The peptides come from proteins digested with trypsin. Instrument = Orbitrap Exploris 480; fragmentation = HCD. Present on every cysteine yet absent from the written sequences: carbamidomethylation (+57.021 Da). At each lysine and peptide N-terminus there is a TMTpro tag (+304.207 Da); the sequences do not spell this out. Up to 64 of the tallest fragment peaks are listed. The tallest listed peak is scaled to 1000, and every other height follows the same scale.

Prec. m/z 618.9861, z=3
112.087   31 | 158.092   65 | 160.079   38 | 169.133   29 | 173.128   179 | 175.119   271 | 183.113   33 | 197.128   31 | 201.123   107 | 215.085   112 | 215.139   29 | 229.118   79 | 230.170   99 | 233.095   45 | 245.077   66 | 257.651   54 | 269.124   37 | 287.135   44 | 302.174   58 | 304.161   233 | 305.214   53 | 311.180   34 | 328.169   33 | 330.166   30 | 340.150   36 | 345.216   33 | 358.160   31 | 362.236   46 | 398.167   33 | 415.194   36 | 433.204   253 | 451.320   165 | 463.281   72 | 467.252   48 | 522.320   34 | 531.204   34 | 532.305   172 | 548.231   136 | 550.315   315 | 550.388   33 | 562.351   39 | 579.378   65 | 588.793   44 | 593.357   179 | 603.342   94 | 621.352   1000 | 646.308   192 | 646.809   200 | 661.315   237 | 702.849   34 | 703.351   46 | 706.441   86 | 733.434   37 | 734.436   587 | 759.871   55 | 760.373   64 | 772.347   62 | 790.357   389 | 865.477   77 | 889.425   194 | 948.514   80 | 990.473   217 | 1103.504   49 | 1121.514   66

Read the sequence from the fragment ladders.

The precursor sits at m/z 618.9861 with charge 3+, so the neutral mass is 1853.936 Da.

y series, reading in from the C-terminus, initial value water plus a proton (19.018):
y1 175.119: +156.101 = R
y2 304.161: +129.042 = E
y3 433.204: +129.043 = E
y4 548.231: +115.027 = D
y5 661.315: +113.084 = L/I
y6 790.357: +129.042 = E
y7 889.425: +99.068 = V
y8 990.473: +101.048 = T
y9 1121.514: +131.041 = M
Beyond the last y ion, up to the whole peptide (MH+): 733.43 = a stretch of undetermined residues

The b ions, taken from the N-terminus, build up from a proton (1.007):
b1 362.236: +361.229 = G with the terminal +304.21
b2 463.281: +101.045 = T
b3 550.315: +87.034 = S
b4 621.352: +71.037 = A
b5 734.436: +113.084 = L/I
b6 865.477: +131.041 = M

Match: GTSALMTVELDEER, calculated mass 1853.937 Da. The masses do not tell L from I, so that choice is not read from the ladders.

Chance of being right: 99%
Interpreted peaks: [(112.087, "immonium R-NH3"), (158.092, "y1-NH3"), (173.128, "int. TV-CO"), (175.119, "y1"), (183.113, "int. TV-H2O"), (201.123, "int. TV"), (215.085, "int. MT-H2O"), (229.118, "int. VE"), (233.095, "int. MT"), (245.077, "int. DE"), (287.135, "y2-NH3"), (304.161, "y2"), (305.214, "whole tag"), (330.166, "int. TVE"), (340.150, "int. ELD-H2O"), (358.160, "int. ELD"), (362.236, "b1"), (415.194, "y3-H2O"), (433.204, "y3"), (463.281, "b2"), (522.320, "a3"), (531.204, "y4-NH3"), (532.305, "b3-H2O"), (548.231, "y4"), (550.315, "b3"), (593.357, "a4"), (603.342, "b4-H2O"), (621.352, "b4"), (661.315, "y5"), (706.441, "a5"), (734.436, "b5"), (772.347, "y6-H2O"), (790.357, "y6"), (865.477, "b6"), (889.425, "y7"), (948.514, "b7-H2O"), (990.473, "y8"), (1103.504, "y9-H2O"), (1121.514, "y9")]